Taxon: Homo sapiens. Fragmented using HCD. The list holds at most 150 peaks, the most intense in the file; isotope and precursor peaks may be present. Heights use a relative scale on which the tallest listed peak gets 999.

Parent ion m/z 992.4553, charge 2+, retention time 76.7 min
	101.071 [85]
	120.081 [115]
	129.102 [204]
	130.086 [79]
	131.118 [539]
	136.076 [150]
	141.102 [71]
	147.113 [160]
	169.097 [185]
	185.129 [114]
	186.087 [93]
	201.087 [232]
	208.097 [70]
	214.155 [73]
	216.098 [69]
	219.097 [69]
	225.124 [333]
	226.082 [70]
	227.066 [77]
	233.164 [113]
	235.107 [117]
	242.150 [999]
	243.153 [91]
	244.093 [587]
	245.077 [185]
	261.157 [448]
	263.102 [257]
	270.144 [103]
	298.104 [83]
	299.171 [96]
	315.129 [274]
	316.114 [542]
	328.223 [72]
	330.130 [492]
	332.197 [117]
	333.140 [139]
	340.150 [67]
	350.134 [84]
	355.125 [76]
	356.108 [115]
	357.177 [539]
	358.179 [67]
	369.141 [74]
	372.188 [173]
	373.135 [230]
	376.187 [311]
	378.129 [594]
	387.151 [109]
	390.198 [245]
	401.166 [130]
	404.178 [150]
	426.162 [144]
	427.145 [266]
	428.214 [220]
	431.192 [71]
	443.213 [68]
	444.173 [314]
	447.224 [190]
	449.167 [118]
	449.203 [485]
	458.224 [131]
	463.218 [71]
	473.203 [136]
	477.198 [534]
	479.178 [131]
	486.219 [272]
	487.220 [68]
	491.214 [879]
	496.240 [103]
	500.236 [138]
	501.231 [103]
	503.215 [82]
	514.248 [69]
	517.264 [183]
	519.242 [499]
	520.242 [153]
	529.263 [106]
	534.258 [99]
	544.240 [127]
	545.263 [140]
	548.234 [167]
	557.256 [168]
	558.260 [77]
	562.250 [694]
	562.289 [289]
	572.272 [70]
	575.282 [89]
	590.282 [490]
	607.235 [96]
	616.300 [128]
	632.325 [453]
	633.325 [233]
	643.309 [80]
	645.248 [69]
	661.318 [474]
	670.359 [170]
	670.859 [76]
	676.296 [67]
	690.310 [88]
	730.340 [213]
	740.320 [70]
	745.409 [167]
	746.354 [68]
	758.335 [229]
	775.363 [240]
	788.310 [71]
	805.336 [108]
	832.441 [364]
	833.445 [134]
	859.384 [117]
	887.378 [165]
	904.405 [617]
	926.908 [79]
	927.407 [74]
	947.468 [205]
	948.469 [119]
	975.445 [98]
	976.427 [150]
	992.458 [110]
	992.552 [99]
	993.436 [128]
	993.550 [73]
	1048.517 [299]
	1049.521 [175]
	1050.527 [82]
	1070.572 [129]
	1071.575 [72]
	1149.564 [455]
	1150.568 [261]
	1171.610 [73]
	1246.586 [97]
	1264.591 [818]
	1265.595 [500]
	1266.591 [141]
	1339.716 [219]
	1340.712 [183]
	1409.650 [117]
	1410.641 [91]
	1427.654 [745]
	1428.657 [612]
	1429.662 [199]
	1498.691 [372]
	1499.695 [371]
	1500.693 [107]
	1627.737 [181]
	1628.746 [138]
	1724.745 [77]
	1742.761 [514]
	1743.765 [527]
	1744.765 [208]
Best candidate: IQDEAYDTTDSLLEENK
Certainty: very high
Mods: none
Chemical formula: C83H130N20O36
Theoretical neutral mass: 1982.8957 Da
Intensity explained: 50%
Bonds covered: 15 of 16
Protein: Filaggrin (FLG, P20930)
Location: 239-255
Observed mass: 1982.896 Da
Fragment matches: immonium Q (101.071) | y1-H2O (129.102) | y1-NH3 (130.086) | immonium Y (136.076) | y1 (147.113) | a2 (214.155) | b2-NH3 (225.124) | b2 (242.150) | b2 13C (243.153) | y2 (261.157) | internal-DEA-H2O (298.104) | internal-DEA (316.114) | b3-NH3 (340.150) | internal-AYD (350.134) | internal-QDE-H2O (355.125) | b3 (357.177) | b3 13C (358.179) | y3-H2O (372.188) | internal-QDE (373.135) | y3 (390.198) | internal-QDEA (444.173) | a4 (458.224) | internal-DEAY (479.178) | b4 (486.219) | b4 13C (487.220) | y4-H2O (501.231) | y4 (519.242) | y4 13C (520.242) | a5 (529.263) | b5 (557.256) | b5 13C (558.260) | y10²⁺ (575.282) | y5 (632.325) | y5 13C (633.325) | y6 (745.409) | y7 (832.441) | y7 13C (833.445) | y16-H2O²⁺ (926.908) | y16-H2O²⁺ 13C (927.407) | y8 (947.468) | y8 13C (948.469) | precursor²⁺ (992.458) | y9 (1048.517) | y9 13C (1049.521) | y9 13C2 (1050.527) | y10 (1149.564) | y10 13C (1150.568) | y11-H2O (1246.586) | y11 (1264.591) | y11 13C (1265.595) | y11 13C2 (1266.591) | y12-H2O (1409.650) | y12 (1427.654) | y12 13C (1428.657) | y12 13C2 (1429.662) | y13 (1498.691) | y13 13C (1499.695) | y13 13C2 (1500.693) | y14 (1627.737) | y14 13C (1628.746) | y15-H2O (1724.745) | y15 (1742.761) | y15 13C (1743.765) | y15 13C2 (1744.765)